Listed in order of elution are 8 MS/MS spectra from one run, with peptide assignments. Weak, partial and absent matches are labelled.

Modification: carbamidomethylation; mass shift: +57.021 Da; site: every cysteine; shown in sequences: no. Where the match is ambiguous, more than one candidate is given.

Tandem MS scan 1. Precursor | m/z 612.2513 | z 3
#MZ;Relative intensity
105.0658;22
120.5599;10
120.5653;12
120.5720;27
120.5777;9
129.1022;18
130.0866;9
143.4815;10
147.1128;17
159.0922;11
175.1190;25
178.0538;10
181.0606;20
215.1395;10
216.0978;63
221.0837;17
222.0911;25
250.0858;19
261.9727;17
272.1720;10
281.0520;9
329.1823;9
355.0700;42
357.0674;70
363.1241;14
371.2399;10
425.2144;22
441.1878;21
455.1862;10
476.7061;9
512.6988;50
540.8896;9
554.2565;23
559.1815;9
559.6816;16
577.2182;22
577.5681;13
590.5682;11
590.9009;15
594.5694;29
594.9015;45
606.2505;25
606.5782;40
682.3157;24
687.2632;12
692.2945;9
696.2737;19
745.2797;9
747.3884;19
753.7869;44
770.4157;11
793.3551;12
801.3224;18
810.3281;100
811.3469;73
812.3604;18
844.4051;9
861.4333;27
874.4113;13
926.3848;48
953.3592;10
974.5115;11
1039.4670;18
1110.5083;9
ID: SQLDENAIDEQESYR and a calcium ion in place of two protons (+37.947 Da), position not fixed by the fragments, 90%
Assignments: 175.1190 = y1, 425.2144 = y3, 554.2565 = y4, 682.3157 = y5, 926.3848 = y7, 1039.4670 = y8, 1110.5083 = y9, 696.2737 = y11^2, 753.7869 = y12^2, 810.3281 = y13^2, 216.0978 = b2, 329.1823 = b3, 793.3551 = y6-H2O, 455.1862 = y7-NH3^2, 687.2632 = y11-H2O^2, 745.2797 = y12-NH3^2, 801.3224 = y13-H2O^2, 606.2505 = prec-H2O^3, 606.5782 = prec-NH3^3

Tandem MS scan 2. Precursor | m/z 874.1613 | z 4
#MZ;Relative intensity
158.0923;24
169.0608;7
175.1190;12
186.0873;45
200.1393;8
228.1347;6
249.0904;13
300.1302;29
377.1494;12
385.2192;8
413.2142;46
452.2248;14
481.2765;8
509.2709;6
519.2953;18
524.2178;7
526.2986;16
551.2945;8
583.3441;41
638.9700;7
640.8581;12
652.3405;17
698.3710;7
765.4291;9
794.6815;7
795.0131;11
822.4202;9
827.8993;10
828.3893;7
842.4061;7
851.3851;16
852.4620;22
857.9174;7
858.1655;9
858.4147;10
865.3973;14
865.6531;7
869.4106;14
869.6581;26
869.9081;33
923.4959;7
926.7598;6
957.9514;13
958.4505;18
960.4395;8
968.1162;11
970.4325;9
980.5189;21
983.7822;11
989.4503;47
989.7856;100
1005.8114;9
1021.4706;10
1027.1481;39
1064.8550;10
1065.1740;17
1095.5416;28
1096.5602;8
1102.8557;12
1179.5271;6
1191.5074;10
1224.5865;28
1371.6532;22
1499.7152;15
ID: NANLISTDIAVDNDVNM[+15.9949]EEDDKPGPSRPATVR and an aluminium ion in place of three protons (+23.958 Da), position not fixed by the fragments, 40%
Assignments: 175.1190 = y1, 519.2953 = y10^2, 583.3441 = y11^2, 640.8581 = y12^2, 698.3710 = y13^2, 957.9514 = y17^2, 638.9700 = y17^3, 1191.5074 = y21^2, 794.6815 = y21^3, 851.3851 = y23^3, 186.0873 = b2, 300.1302 = b3, 413.2142 = b4, 526.2986 = b5, 385.2192 = y7-NH3^2, 169.0608 = b2-NH3, 509.2709 = b5-NH3, 158.0923 = a2, 869.6581 = prec-H2O^4, 869.9081 = prec-NH3^4, 795.0131 = y21^3 M+1, 958.4505 = y17^2 M+1

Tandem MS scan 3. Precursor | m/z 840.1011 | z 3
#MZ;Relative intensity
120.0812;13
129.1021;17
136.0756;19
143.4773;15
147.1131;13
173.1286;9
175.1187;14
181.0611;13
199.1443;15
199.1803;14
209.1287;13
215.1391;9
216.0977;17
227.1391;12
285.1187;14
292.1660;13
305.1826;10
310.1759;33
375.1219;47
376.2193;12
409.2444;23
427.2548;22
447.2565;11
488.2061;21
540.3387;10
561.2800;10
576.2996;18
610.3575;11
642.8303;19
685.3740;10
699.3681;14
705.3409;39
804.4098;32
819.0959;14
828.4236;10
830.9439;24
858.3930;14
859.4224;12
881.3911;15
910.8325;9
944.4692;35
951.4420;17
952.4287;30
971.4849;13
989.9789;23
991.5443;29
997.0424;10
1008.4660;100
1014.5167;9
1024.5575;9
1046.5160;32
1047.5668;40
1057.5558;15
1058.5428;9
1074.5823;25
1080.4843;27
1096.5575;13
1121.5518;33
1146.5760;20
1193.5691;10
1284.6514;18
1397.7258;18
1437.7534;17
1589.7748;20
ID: ITT[+27.9949]VLNMKPEEILGM[+15.9949]VEEAAGTK, 55%; else ITTVLNMK[+27.9949]PEEILGM[+15.9949]VEEAAGTK, 25%
Same sequence; the site is what is uncertain.
Assignments, taking the likeliest candidate: 147.1131 = y1, 305.1826 = y3, 376.2193 = y4, 447.2565 = y5, 576.2996 = y6, 705.3409 = y7, 804.4098 = y8, 951.4420 = y9, 1008.4660 = y10, 1121.5518 = y11, 561.2800 = y11^2, 1589.7748 = y15, 215.1391 = b2, 1284.6514 = b11, 642.8303 = b11^2, 1397.7258 = b12, 699.3681 = b12^2, 129.1021 = y1-H2O, 944.4692 = y10-CH4SO, 1057.5558 = y11-CH4SO

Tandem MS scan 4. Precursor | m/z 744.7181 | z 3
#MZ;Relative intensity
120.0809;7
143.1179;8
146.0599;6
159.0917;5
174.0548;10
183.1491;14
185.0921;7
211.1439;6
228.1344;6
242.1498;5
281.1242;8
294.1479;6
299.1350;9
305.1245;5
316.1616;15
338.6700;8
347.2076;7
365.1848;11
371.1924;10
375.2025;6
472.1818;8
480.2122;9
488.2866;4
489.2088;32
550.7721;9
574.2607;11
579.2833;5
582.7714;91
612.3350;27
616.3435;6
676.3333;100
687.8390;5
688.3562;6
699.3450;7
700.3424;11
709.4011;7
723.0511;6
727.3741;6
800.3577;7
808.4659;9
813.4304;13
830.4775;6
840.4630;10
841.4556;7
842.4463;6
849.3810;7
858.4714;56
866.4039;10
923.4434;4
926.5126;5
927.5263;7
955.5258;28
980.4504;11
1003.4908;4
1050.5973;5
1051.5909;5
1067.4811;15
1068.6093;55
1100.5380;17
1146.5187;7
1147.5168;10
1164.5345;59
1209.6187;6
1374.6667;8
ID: GLGFLQEIPIPSNW[+3.9949]PVDAM[+15.9949]K, 90%
Mods: oxidation to kynurenine on W14 and oxidation on M19
Molecular formula: C102H158N24O30S
Theoretical neutral mass: 2231.1296 Da
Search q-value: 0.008
Assignments: 294.1479 = y2, 365.1848 = y3, 480.2122 = y4, 579.2833 = y5, 676.3333 = y6, 338.6700 = y6^2, 866.4039 = y7, 980.4504 = y8, 1067.4811 = y9, 1164.5345 = y10, 582.7714 = y10^2, 1374.6667 = y12, 687.8390 = y12^2, 228.1344 = b3, 375.2025 = b4, 488.2866 = b5, 616.3435 = b6, 858.4714 = b8, 955.5258 = b9, 1068.6093 = b10, 612.3350 = y6-CH4SO, 849.3810 = y7-NH3, 1100.5380 = y10-CH4SO, 1146.5187 = y10-H2O, 1147.5168 = y10-NH3, 550.7721 = y10-CH4SO^2, 574.2607 = y10-NH3^2, 727.3741 = b7-H2O, 840.4630 = b8-H2O, 1050.5973 = b10-H2O, 1051.5909 = b10-NH3, 143.1179 = a2, 347.2076 = a4, 830.4775 = a8, 927.5263 = a9, 183.1491 = internal IP-CO, 185.0921 = internal PS, 211.1439 = internal IP, 242.1498 = internal LQ, 281.1242 = internal PSN-H2O, 299.1350 = internal PSN, 305.1245 = internal NW[+3.9949], 371.1924 = internal LQE, 489.2088 = internal PSNW[+3.9949], 699.3450 = internal PIPSNW[+3.9949], 120.0809 = F immonium, 159.0917 = W immonium

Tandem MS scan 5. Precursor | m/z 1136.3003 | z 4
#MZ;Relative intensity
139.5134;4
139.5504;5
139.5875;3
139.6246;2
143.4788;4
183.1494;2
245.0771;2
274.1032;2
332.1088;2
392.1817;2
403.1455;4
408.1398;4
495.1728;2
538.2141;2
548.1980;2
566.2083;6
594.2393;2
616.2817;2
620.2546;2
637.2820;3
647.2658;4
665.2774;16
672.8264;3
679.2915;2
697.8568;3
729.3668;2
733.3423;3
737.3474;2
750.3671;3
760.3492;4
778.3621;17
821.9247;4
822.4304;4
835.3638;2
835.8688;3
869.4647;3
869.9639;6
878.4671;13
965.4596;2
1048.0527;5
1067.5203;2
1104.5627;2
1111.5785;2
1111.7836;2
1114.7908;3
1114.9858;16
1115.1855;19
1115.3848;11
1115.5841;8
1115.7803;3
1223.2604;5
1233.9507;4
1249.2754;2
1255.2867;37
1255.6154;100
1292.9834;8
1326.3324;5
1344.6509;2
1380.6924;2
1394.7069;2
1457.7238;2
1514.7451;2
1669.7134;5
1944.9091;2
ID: ASDEYVLPPLEANDLDEHLIGKLPIEPNEM[+15.9949]DQTLANMFDK isolated at M+1, 50%
Assignments: 1067.5203 = y9, 1669.7134 = y14, 835.3638 = y14^2, 1255.2867 = y33^3, 1292.9834 = y34^3, 274.1032 = b3, 403.1455 = b4, 566.2083 = b5, 665.2774 = b6, 778.3621 = b7, 392.1817 = y3-NH3, 1944.9091 = y17-CH4SO, 548.1980 = b5-H2O, 647.2658 = b6-H2O, 760.3492 = b7-H2O, 538.2141 = a5, 637.2820 = a6, 750.3671 = a7, 332.1088 = internal SDE, 408.1398 = internal DEY, 495.1728 = internal SDEY, 835.8688 = y14^2 M+1, 1255.6154 = y33^3 M+1

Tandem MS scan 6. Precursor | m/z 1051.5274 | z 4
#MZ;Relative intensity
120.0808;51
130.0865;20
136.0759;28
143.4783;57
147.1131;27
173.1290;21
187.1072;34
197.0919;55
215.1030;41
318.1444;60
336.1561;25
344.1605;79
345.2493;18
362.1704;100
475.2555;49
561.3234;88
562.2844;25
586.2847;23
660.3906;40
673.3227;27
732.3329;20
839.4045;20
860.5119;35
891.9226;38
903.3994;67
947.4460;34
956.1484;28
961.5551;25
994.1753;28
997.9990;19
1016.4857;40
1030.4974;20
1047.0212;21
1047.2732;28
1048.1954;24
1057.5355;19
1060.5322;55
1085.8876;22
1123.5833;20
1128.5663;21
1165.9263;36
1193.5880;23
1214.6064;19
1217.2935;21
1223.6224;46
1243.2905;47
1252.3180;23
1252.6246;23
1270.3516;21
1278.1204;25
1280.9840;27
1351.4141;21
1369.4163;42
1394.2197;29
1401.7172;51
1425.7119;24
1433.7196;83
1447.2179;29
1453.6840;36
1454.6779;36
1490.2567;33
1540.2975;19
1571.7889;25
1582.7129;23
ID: unidentified

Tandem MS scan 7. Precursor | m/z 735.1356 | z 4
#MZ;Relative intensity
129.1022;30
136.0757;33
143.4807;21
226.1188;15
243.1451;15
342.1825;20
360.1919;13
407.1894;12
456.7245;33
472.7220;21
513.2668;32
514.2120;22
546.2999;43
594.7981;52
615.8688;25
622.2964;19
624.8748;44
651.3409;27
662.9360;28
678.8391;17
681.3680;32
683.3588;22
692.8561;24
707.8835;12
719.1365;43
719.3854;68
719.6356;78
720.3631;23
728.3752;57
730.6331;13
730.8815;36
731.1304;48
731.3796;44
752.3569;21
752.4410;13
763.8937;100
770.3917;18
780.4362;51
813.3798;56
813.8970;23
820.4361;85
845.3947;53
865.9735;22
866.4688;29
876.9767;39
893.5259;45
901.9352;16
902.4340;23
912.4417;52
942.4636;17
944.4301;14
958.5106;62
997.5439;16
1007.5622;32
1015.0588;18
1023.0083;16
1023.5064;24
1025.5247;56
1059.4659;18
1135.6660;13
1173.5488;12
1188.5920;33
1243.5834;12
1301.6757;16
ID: unidentified

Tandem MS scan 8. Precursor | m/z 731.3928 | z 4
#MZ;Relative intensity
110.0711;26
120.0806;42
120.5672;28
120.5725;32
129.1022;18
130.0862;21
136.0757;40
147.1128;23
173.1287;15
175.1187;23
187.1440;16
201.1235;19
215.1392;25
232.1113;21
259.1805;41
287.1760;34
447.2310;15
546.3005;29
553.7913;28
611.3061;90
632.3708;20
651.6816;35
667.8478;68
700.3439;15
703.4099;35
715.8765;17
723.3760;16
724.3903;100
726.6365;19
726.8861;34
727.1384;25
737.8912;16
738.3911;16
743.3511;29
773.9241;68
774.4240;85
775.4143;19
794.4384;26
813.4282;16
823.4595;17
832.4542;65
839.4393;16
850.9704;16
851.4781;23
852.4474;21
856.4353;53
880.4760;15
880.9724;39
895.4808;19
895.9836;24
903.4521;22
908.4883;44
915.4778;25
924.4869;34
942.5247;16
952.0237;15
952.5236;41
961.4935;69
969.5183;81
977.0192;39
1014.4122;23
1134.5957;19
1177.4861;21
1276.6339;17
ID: REFYFLIHDILVVDSLEEATRIDK isolated at M+1, 99%
Mods: none
Molecular formula: C134H209N33O40
Theoretical neutral mass: 2920.5335 Da
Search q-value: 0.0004
Assignments: 147.1128 = y1, 632.3708 = y5, 703.4099 = y6, 832.4542 = y7, 961.4935 = y8, 1276.6339 = y11, 737.8912 = y13^2, 794.4384 = y14^2, 850.9704 = y15^2, 908.4883 = y16^2, 977.0192 = y17^2, 651.6816 = y17^3, 743.3511 = b5, 856.4353 = b6, 969.5183 = b7, 553.7913 = b8^2, 611.3061 = b9^2, 667.8478 = b10^2, 724.3903 = b11^2, 773.9241 = b12^2, 823.4595 = b13^2, 880.9724 = b14^2, 924.4869 = b15^2, 129.1022 = y1-H2O, 130.0862 = y1-NH3, 715.8765 = b11-NH3^2, 915.4778 = b15-H2O^2, 726.6365 = prec-H2O^4, 726.8861 = prec-NH3^4, 173.1287 = internal SL-CO, 201.1235 = internal SL, 110.0711 = H immonium, 120.0806 = F immonium, 136.0757 = Y immonium, 727.1384 = prec-NH3^4 M+1, 738.3911 = y13^2 M+1, 774.4240 = b12^2 M+1, 851.4781 = y15^2 M+1

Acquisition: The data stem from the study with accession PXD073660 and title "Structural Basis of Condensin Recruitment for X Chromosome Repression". Material from Caenorhabditis elegans was analysed. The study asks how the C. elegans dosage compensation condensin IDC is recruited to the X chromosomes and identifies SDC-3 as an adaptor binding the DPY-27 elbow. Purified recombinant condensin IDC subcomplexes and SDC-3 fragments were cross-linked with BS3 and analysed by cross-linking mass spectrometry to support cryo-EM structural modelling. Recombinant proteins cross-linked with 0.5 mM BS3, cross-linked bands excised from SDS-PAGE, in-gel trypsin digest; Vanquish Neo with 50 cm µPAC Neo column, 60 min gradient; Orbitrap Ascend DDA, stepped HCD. Protein cleavage by trypsin. These spectra were measured on Orbitrap Ascend.